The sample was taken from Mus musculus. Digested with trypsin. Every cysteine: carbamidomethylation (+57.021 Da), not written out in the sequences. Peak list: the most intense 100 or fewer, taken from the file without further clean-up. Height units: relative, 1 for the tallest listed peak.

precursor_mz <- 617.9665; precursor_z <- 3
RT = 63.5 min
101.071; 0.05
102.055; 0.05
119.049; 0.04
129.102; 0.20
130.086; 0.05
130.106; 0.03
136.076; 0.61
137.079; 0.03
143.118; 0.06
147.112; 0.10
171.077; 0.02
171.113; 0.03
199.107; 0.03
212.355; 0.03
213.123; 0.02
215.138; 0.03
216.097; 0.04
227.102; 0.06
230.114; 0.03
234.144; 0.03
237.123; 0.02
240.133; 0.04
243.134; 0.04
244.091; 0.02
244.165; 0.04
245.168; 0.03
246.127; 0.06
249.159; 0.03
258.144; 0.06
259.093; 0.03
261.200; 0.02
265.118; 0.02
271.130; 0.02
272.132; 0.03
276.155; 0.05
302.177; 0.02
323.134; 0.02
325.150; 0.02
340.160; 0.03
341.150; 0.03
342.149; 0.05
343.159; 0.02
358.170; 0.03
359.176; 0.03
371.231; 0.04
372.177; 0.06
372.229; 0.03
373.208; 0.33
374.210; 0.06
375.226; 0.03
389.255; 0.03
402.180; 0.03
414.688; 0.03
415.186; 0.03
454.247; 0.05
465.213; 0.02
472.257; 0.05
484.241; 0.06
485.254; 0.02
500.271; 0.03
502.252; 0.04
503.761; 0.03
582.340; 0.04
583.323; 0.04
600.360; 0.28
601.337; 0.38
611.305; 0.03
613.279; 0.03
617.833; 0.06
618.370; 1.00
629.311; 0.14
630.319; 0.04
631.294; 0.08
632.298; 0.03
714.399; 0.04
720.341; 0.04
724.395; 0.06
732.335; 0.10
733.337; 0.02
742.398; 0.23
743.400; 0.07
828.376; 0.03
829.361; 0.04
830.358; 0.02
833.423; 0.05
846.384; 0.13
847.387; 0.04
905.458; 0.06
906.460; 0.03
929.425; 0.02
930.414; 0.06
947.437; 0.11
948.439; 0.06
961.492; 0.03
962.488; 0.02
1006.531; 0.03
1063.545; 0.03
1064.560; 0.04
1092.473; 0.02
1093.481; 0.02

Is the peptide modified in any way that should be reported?
No, none.

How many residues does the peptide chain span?
Peptide length = 15 residues.

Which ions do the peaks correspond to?
| m/z | ion |
|---|---|
| 147.112 | y1 +K |
| 276.155 | y2 +E |
| 373.208 | y3 +P |
| 502.252 | y4 +E |
| 631.294 | y5 +E |
| 732.335 | y6 +T |
| 846.384 | y7 +N |
| 947.437 | y8 +T |
| 258.144 | b2 +KE |
| 371.231 | b3 +I |
| 500.271 | b4 +E |
| 629.311 | b5 +E |
| 742.398 | b6 +L |
| 905.458 | b7 +Y |
| 503.761 | b8^2 +T |
| 611.305 | b10^2 +NT |
| 129.102 | y1-H2O |
| 130.086 | y1-NH3 |
| 484.241 | y4-H2O |
| 613.279 | y5-H2O |
| 828.376 | y7-H2O |
| 829.361 | y7-NH3 |
| 414.688 | y7-H2O^2 |
| 415.186 | y7-NH3^2 |
| 929.425 | y8-H2O |
| 930.414 | y8-NH3 |
| 465.213 | y8-H2O^2 |
| 1092.473 | y9-H2O |
| 1093.481 | y9-NH3 |
| 240.133 | b2-H2O |
| 724.395 | b6-H2O |
| 714.399 | a6 |
| 199.107 | int. EP-CO |
| 215.138 | int. EI-CO |
| 216.097 | int. TN |
| 227.102 | int. EP |
| 237.123 | int. YT-CO |
| 243.134 | int. EI |
| 259.093 | int. EE |
| 265.118 | int. YT |
| 372.177 | int. EIE |
| 102.055 | immonium E |
| 136.076 | immonium Y |
| 130.106 | y1-H2O M+1 |
| 137.079 | immonium Y M+1 |
| 374.210 | y3 M+1 |
| 630.319 | b5 M+1 |
| 632.298 | y5 M+1 |
| 733.337 | y6 M+1 |
| 743.400 | b6 M+1 |
| 830.358 | y7-NH3 M+1 |
| 847.387 | y7 M+1 |
| 906.460 | b7 M+1 |
| 948.439 | y8 M+1 |

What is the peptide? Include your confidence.
KEIEELYTNTEEPEK [0.99]

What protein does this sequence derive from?
Sucrase-isomaltase, intestinal (Mgam, A0A571BF69), residues 2265 to 2279.

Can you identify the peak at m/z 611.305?
The ion b10^2 accounts for m/z 611.305: the first 10 residues (KEIEELYTNT), charge 2+.

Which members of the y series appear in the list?
y1, y2, y3, y4, y5, y6, y7 and y8.

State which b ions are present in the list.
b2, b3, b4, b5, b6, b7, b8 and b10.